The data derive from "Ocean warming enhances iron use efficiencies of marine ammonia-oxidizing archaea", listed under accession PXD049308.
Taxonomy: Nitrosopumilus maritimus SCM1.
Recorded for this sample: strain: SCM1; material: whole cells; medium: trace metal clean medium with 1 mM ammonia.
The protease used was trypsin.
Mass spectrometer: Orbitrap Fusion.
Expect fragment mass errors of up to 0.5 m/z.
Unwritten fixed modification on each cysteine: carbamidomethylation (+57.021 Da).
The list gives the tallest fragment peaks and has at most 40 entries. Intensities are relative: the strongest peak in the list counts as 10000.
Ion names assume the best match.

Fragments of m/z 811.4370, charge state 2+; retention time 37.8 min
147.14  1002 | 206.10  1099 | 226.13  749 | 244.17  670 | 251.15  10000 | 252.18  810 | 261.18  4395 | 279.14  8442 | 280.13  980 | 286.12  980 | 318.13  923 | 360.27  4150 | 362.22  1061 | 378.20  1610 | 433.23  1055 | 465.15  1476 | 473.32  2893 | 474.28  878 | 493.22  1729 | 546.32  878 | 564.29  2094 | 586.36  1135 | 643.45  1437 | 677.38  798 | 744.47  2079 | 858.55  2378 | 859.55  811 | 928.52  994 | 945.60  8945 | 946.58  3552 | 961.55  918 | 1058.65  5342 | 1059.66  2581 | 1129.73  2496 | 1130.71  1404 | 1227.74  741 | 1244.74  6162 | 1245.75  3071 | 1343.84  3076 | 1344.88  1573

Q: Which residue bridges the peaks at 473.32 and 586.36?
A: With a residue mass of 113.08, leucine or isoleucine (L/I) matches the gap of 113.04.

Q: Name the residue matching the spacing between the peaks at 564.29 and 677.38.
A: The gap comes to 113.09. The residue that fits is leucine or isoleucine (L/I), residue mass 113.08.

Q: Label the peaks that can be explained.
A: 147.14 (y1); 261.18 (y2); 360.27 (y3); 473.32 (y4); 586.36 (y5); 643.45 (y6); 744.47 (y7); 858.55 (y8); 945.60 (y9); 1058.65 (y10); 1129.73 (y11); 1244.74 (y12); 1343.84 (y13); 279.14 (b2); 378.20 (b3); 493.22 (b4); 564.29 (b5); 677.38 (b6); 244.17 (y2-NH3); 928.52 (y9-NH3); 1227.74 (y12-NH3); 546.32 (b5-H2O); 961.55 (b9-H2O); 251.15 (a2); 474.28 (y4 iso1); 859.55 (y8 iso1); 946.58 (y9 iso1); 1059.66 (y10 iso1); 1130.71 (y11 iso1); 1245.75 (y12 iso1); 1344.88 (y13 iso1)

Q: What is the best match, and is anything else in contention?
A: MFVDALSNTGLIVNK
Est. probability: 0.99
Other contenders: nothing close

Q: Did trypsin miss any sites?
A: No.

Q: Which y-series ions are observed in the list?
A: y1, y2, y3, y4, y5, y6, y7, y8, y9, y10, y11, y12 and y13.